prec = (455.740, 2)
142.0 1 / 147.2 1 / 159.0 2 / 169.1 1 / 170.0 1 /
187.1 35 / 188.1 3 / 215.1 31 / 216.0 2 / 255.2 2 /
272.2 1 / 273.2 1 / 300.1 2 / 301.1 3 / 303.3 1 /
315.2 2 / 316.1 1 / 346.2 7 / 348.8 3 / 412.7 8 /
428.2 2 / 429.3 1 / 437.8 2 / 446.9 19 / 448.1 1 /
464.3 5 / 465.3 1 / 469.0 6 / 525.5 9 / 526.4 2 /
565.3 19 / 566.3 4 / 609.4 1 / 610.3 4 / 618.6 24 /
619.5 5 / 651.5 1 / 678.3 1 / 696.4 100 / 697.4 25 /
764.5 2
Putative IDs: {"DVMTGFLK": "almost certain"}
Formula: C41H67N9O12S | Theoretical neutral mass: 909.4630 Da | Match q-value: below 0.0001 | Source protein: Large ribosomal subunit protein bL25 (rplY, U1GE44) | Species: Cutibacterium granulosum | Measured neutral mass: 909.465 Da
Annotation: y1+ (147.2), y4+ (464.3), y5+ (565.3), y6+ (696.4), y6++ (348.8), b2+ (215.1), b3+ (346.2), b7+ (764.5), a2+ (187.1), parent-H2O++ (446.9), y4+ 13C (465.3), y5+ 13C (566.3), y6+ 13C (697.4)

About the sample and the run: Taxonomy: Cutibacterium granulosum DSM 20700. The proteins underwent trypsin digestion. How were the spectra acquired? On Orbitrap Fusion Lumos, using CID. Fragments were measured at unit resolution, so match them within 0.5 m/z.